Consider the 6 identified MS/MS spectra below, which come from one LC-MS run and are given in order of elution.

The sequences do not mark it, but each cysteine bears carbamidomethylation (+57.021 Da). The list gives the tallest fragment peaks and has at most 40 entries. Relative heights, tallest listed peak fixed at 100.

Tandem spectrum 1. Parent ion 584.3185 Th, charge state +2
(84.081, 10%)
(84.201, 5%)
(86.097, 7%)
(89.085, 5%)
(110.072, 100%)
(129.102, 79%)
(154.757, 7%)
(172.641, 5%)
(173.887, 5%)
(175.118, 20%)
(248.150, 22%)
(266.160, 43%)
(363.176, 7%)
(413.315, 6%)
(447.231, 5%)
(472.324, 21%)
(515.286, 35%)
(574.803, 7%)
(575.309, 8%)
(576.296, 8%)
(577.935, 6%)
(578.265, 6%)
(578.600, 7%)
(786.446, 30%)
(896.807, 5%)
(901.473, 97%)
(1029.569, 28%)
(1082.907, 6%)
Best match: HKDAQDVVVR selected as M+1
How sure: 99%
Molecular formula: C49H83N17O16
Share of listed intensity explained: 72%
Source protein: PDZ and LIM domain protein Zasp (PSYICH_LOCUS8488, A0A9P0CZ39)
Position in protein: 31-40
Labelled peaks:
(84.081, 10%) <imm K-NH3>
(84.201, 5%) <?>
(86.097, 7%) <?>
(89.085, 5%) <?>
(110.072, 100%) <imm H>
(129.102, 79%) <?>
(154.757, 7%) <?>
(172.641, 5%) <?>
(173.887, 5%) <?>
(175.118, 20%) <y1>
(248.150, 22%) <b2-H2O>
(266.160, 43%) <b2>
(363.176, 7%) <b3-H2O>
(413.315, 6%) <?>
(447.231, 5%) <b8^2>
(472.324, 21%) <y4>
(515.286, 35%) <y9^2>
(574.803, 7%) <?>
(575.309, 8%) <p-NH3^2>
(576.296, 8%) <?>
(577.935, 6%) <?>
(578.265, 6%) <?>
(578.600, 7%) <?>
(786.446, 30%) <y7>
(896.807, 5%) <?>
(901.473, 97%) <y8>
(1029.569, 28%) <y9>
(1082.907, 6%) <?>

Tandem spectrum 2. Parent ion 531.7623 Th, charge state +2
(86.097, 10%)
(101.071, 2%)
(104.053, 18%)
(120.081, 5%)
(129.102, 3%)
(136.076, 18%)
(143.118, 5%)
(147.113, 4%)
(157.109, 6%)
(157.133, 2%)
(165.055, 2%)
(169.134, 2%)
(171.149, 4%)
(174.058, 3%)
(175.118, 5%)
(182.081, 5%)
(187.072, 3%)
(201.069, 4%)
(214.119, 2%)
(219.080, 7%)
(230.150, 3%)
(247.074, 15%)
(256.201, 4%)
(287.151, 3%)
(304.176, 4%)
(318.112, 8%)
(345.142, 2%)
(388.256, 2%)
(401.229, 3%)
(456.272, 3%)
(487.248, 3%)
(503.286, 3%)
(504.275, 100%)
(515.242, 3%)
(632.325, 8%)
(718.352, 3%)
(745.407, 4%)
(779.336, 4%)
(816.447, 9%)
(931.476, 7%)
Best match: MDALEN[+0.9840]QLK
How sure: 95%
Molecular formula: C44H75N11O17S
Share of listed intensity explained: 33%
Source protein: Tropomyosin (PSYICH_LOCUS13789, A0A9P0GLQ4)
Position in protein: 141-149
Labelled peaks:
(86.097, 10%) <imm L/I>
(101.071, 2%) <imm Q>
(104.053, 18%) <imm M>
(120.081, 5%) <?>
(129.102, 3%) <y1-H2O>
(136.076, 18%) <?>
(143.118, 5%) <?>
(147.113, 4%) <y1>
(157.109, 6%) <?>
(157.133, 2%) <?>
(165.055, 2%) <?>
(169.134, 2%) <?>
(171.149, 4%) <?>
(174.058, 3%) <?>
(175.118, 5%) <?>
(182.081, 5%) <?>
(187.072, 3%) <?>
(201.069, 4%) <?>
(214.119, 2%) <?>
(219.080, 7%) <a2>
(230.150, 3%) <?>
(247.074, 15%) <b2>
(256.201, 4%) <?>
(287.151, 3%) <?>
(304.176, 4%) <?>
(318.112, 8%) <b3>
(345.142, 2%) <?>
(388.256, 2%) <y3>
(401.229, 3%) <?>
(456.272, 3%) <?>
(487.248, 3%) <?>
(503.286, 3%) <y4>
(504.275, 100%) <?>
(515.242, 3%) <?>
(632.325, 8%) <y5>
(718.352, 3%) <?>
(745.407, 4%) <y6>
(779.336, 4%) <?>
(816.447, 9%) <y7>
(931.476, 7%) <y8>

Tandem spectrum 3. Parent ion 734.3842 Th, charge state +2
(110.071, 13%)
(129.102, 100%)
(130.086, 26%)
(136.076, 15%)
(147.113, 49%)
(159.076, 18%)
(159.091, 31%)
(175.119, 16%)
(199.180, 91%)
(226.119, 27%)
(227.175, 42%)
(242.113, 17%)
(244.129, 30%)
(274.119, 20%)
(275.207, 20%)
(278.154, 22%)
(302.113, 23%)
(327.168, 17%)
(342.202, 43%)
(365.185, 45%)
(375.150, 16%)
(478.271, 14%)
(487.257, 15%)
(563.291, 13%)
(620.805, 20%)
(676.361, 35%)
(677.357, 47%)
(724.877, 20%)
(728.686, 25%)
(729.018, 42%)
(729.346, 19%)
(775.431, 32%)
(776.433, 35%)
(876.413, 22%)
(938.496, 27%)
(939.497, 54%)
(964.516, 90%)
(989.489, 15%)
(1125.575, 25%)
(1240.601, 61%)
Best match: ASTDKPEFLISMK selected as M+1
How sure: 99%
Molecular formula: C65H107N15O21S
Share of listed intensity explained: 38%
Source protein: Obscurin (PSYICH_LOCUS8494, A0A9P0GFX6)
Position in protein: 1053-1065
Labelled peaks:
(110.071, 13%) <?>
(129.102, 100%) <y1-H2O>
(130.086, 26%) <y1-NH3>
(136.076, 15%) <?>
(147.113, 49%) <y1>
(159.076, 18%) <b2>
(159.091, 31%) <?>
(175.119, 16%) <?>
(199.180, 91%) <?>
(226.119, 27%) <?>
(227.175, 42%) <?>
(242.113, 17%) <b3-H2O>
(244.129, 30%) <?>
(274.119, 20%) <?>
(275.207, 20%) <?>
(278.154, 22%) <y2>
(302.113, 23%) <?>
(327.168, 17%) <?>
(342.202, 43%) <?>
(365.185, 45%) <y3>
(375.150, 16%) <b4>
(478.271, 14%) <y4>
(487.257, 15%) <PEFL internal>
(563.291, 13%) <?>
(620.805, 20%) <?>
(676.361, 35%) <?>
(677.357, 47%) <?>
(724.877, 20%) <p-H2O^2>
(728.686, 25%) <?>
(729.018, 42%) <?>
(729.346, 19%) <b7>
(775.431, 32%) <?>
(776.433, 35%) <?>
(876.413, 22%) <b8>
(938.496, 27%) <?>
(939.497, 54%) <?>
(964.516, 90%) <y8>
(989.489, 15%) <b9>
(1125.575, 25%) <?>
(1240.601, 61%) <?>

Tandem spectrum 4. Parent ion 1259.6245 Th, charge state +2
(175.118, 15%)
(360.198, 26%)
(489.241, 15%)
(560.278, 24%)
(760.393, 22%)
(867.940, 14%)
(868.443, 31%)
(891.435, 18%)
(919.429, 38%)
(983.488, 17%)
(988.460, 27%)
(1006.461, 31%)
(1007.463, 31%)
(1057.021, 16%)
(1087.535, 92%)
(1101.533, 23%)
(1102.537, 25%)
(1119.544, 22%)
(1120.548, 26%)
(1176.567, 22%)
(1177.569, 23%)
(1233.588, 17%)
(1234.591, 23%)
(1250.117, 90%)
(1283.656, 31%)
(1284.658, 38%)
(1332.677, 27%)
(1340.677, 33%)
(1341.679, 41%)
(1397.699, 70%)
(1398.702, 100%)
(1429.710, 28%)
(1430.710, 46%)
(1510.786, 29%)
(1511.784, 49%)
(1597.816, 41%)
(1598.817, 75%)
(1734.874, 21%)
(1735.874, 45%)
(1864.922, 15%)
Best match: VGTFFTEHSLGGPVPTETVAENAR selected as M+2
How sure: 99%
Molecular formula: C111H170N30O37
Share of listed intensity explained: 95%
Source protein: Uncharacterized protein (PSYICH_LOCUS665, A0A9P0CKB1)
Position in protein: 340-363
Labelled peaks:
(175.118, 15%) <y1>
(360.198, 26%) <y3>
(489.241, 15%) <y4>
(560.278, 24%) <y5>
(760.393, 22%) <y7>
(867.940, 14%) <y17^2>
(868.443, 31%) <y17^2 M+1>
(891.435, 18%) <a8>
(919.429, 38%) <b8>
(983.488, 17%) <?>
(988.460, 27%) <b9-H2O>
(1006.461, 31%) <b9>
(1007.463, 31%) <b9 M+1>
(1057.021, 16%) <?>
(1087.535, 92%) <y10>
(1101.533, 23%) <b10-H2O>
(1102.537, 25%) <b10-H2O M+1>
(1119.544, 22%) <b10>
(1120.548, 26%) <b10 M+1>
(1176.567, 22%) <b11>
(1177.569, 23%) <b11 M+1>
(1233.588, 17%) <b12>
(1234.591, 23%) <b12 M+1>
(1250.117, 90%) <p-NH3^2>
(1283.656, 31%) <y12>
(1284.658, 38%) <y12 M+1>
(1332.677, 27%) <?>
(1340.677, 33%) <y13>
(1341.679, 41%) <y13 M+1>
(1397.699, 70%) <y14>
(1398.702, 100%) <y14 M+1>
(1429.710, 28%) <b14>
(1430.710, 46%) <b14 M+1>
(1510.786, 29%) <y15>
(1511.784, 49%) <y15 M+1>
(1597.816, 41%) <y16>
(1598.817, 75%) <y16 M+1>
(1734.874, 21%) <y17>
(1735.874, 45%) <y17 M+1>
(1864.922, 15%) <?>

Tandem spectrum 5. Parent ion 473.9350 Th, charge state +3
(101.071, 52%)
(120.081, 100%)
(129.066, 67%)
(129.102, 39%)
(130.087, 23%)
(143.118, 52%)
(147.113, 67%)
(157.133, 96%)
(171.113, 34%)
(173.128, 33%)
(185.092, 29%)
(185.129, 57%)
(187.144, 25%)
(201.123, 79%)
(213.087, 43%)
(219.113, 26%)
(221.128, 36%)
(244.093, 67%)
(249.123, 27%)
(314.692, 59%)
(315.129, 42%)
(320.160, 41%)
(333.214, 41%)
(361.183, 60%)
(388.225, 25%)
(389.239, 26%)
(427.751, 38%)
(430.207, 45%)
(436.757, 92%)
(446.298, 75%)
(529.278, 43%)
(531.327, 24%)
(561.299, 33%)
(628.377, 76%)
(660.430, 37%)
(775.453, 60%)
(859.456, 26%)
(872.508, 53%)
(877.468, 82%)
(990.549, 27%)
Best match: GATFAVPDTILSVK selected as M+1
How sure: 99%
Molecular formula: C65H107N15O20
Share of listed intensity explained: 63%
Source protein: Basement membrane-specific heparan sulfate proteoglycan core protein (PSYICH_LOCUS13547, A0A9P0D2X8)
Position in protein: 1406-1419
Labelled peaks:
(101.071, 52%) <a2>
(120.081, 100%) <imm F>
(129.066, 67%) <b2>
(129.102, 39%) <y1-H2O>
(130.087, 23%) <y1-NH3>
(143.118, 52%) <AV-CO internal>
(147.113, 67%) <y1>
(157.133, 96%) <?>
(171.113, 34%) <AV internal>
(173.128, 33%) <LS-CO internal>
(185.092, 29%) <PD-CO internal>
(185.129, 57%) <?>
(187.144, 25%) <?>
(201.123, 79%) <LS internal>
(213.087, 43%) <PD internal>
(219.113, 26%) <FA internal>
(221.128, 36%) <TF-CO internal>
(244.093, 67%) <?>
(249.123, 27%) <TF internal>
(314.692, 59%) <?>
(315.129, 42%) <?>
(320.160, 41%) <ATF internal>
(333.214, 41%) <y3>
(361.183, 60%) <?>
(388.225, 25%) <?>
(389.239, 26%) <?>
(427.751, 38%) <y8-H2O^2>
(430.207, 45%) <b5-H2O>
(436.757, 92%) <y8^2>
(446.298, 75%) <y4>
(529.278, 43%) <b6-H2O>
(531.327, 24%) <?>
(561.299, 33%) <?>
(628.377, 76%) <?>
(660.430, 37%) <y6>
(775.453, 60%) <y7>
(859.456, 26%) <?>
(872.508, 53%) <y8>
(877.468, 82%) <?>
(990.549, 27%) <?>

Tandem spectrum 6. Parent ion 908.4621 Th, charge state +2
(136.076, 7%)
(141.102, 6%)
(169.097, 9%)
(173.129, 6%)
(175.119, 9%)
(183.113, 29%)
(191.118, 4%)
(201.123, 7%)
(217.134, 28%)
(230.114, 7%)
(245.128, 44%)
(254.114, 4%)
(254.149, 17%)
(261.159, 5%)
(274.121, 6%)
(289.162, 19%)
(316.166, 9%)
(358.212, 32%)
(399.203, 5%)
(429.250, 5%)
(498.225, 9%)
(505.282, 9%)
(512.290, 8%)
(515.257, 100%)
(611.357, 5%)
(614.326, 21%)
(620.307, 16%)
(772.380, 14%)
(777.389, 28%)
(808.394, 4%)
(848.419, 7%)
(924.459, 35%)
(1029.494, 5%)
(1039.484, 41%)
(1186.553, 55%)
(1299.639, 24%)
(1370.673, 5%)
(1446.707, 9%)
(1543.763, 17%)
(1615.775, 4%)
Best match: VTAPFLFDFYVPENR selected as M+1
How sure: 99%
Molecular formula: C88H123N19O23
Share of listed intensity explained: 90%
Source protein: Alpha-tubulin N-acetyltransferase (PSYICH_LOCUS11627, A0A9P0CZQ5)
Position in protein: 113-127
Labelled peaks:
(136.076, 7%) <imm Y>
(141.102, 6%) <AP-CO internal>
(169.097, 9%) <AP internal>
(173.129, 6%) <a2>
(175.119, 9%) <y1>
(183.113, 29%) <b2-H2O>
(191.118, 4%) <?>
(201.123, 7%) <b2>
(217.134, 28%) <PF-CO internal>
(230.114, 7%) <?>
(245.128, 44%) <PF internal>
(254.114, 4%) <?>
(254.149, 17%) <b3-H2O>
(261.159, 5%) <FL internal>
(274.121, 6%) <?>
(289.162, 19%) <y2>
(316.166, 9%) <APF internal>
(358.212, 32%) <PFL internal>
(399.203, 5%) <?>
(429.250, 5%) <APFL internal>
(498.225, 9%) <?>
(505.282, 9%) <PFLF internal>
(512.290, 8%) <?>
(515.257, 100%) <y4>
(611.357, 5%) <b6-H2O>
(614.326, 21%) <y5>
(620.307, 16%) <PFLFD internal>
(772.380, 14%) <y12^2>
(777.389, 28%) <y6>
(808.394, 4%) <?>
(848.419, 7%) <?>
(924.459, 35%) <y7>
(1029.494, 5%) <?>
(1039.484, 41%) <y8>
(1186.553, 55%) <y9>
(1299.639, 24%) <y10>
(1370.673, 5%) <?>
(1446.707, 9%) <y11>
(1543.763, 17%) <y12>
(1615.775, 4%) <?>

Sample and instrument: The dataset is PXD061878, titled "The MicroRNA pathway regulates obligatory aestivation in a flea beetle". Sample source (organism): Psylliodes chrysocephalus. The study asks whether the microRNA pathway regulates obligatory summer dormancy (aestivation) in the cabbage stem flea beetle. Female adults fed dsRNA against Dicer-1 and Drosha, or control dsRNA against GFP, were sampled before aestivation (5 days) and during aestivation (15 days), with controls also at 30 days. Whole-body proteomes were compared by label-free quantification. Sample conditions: material: whole body, adult females (pool of 4). The digesting enzyme was trypsin. Tandem mass spectra were obtained on Q Exactive by means of HCD fragmentation.